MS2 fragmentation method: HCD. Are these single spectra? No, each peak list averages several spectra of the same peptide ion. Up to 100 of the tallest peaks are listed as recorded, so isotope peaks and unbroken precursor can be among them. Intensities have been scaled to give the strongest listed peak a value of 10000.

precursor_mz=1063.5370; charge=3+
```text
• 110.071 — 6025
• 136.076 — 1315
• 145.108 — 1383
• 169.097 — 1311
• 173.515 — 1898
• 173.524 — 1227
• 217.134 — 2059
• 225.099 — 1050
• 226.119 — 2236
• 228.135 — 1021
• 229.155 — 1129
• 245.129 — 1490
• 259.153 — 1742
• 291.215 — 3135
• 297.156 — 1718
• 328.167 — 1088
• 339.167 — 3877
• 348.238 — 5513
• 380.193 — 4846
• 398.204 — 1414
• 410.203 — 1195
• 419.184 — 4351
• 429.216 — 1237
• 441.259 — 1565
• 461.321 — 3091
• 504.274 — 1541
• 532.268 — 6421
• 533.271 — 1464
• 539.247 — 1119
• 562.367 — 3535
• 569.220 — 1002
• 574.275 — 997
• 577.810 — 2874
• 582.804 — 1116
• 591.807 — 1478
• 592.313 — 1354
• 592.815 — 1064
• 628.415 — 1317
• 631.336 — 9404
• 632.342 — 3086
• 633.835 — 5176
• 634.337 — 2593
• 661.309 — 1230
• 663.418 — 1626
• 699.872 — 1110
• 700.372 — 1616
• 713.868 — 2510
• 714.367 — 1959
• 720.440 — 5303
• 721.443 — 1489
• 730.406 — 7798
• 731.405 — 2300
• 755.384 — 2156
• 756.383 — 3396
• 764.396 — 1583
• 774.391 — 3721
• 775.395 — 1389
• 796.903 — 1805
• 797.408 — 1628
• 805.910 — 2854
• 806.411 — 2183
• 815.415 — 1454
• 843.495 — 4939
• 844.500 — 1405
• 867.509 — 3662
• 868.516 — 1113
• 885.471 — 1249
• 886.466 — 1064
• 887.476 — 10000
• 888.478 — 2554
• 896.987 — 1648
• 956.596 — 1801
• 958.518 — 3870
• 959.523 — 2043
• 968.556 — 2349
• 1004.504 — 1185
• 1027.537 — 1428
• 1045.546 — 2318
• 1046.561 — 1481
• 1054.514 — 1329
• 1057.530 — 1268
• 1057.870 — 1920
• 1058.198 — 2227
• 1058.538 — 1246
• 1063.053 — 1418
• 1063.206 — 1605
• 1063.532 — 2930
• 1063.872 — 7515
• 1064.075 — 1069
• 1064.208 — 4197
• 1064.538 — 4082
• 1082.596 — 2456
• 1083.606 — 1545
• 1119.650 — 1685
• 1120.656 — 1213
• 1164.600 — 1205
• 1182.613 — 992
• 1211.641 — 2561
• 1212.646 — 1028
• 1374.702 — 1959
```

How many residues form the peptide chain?
25 amino acid residues.

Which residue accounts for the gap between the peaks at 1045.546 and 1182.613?
The spacing of 137.067 matches histidine (H), whose residue mass is 137.059.

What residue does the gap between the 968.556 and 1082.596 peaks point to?
The observed gap, 114.040, agrees with the residue mass of asparagine (N), 114.043.

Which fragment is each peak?
291.22 y1 | 348.24 y2 | 461.32 y3 | 562.37 y4 | 663.42 y5 | 720.44 y6 | 867.51 y7 | 968.56 y8 | 1082.60 y9 | 1211.64 y10 | 1374.70 y11 | 259.15 b1 | 419.18 b2 | 532.27 b3 | 631.34 b4 | 730.41 b5 | 843.50 b6 | 958.52 b7 | 1045.55 b8 | 1182.61 b9 | 591.81 b9^2+ | 713.87 b11^2+ | 764.40 b12^2+ | 1027.54 b8-H2O | 1164.60 b9-H2O | 582.80 b9-H2O^2+ | 755.38 b12-H2O^2+ | 805.91 b13-H2O^2+ | 504.27 a3 | 1057.53 precursor-H2O^3+ | 1063.53 precursor^3+ | 217.13 int PF-CO | 225.10 int SH | 245.13 int PF | 110.07 immonium H | 136.08 immonium Y | 145.11 cleaved tag | 533.27 b3 13C | 592.31 b9^2+ 13C | 592.82 b9^2+ 13C2 | 632.34 b4 13C | 714.37 b11^2+ 13C | 721.44 y6 13C | 731.41 b5 13C | 806.41 b13-H2O^2+ 13C | 844.50 b6 13C | 868.52 y7 13C | 959.52 b7 13C | 1046.56 b8 13C | 1057.87 precursor-H2O^3+ 13C | 1058.20 precursor-H2O^3+ 13C2 | 1058.54 precursor-H2O^3+ 13C3 | 1063.87 precursor^3+ 13C | 1064.21 precursor^3+ 13C2 | 1064.54 precursor^3+ 13C3 | 1083.61 y9 13C | 1212.65 y10 13C

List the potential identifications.
[iTRAQ4plex]-NC[Carbamidomethyl]IVVIDSHPFTTWYENTFGTTLGK[iTRAQ4plex]
How sure: 0.99

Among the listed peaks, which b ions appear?
b1, b2, b3, b4, b5, b6, b7, b8, b9, b11 and b12.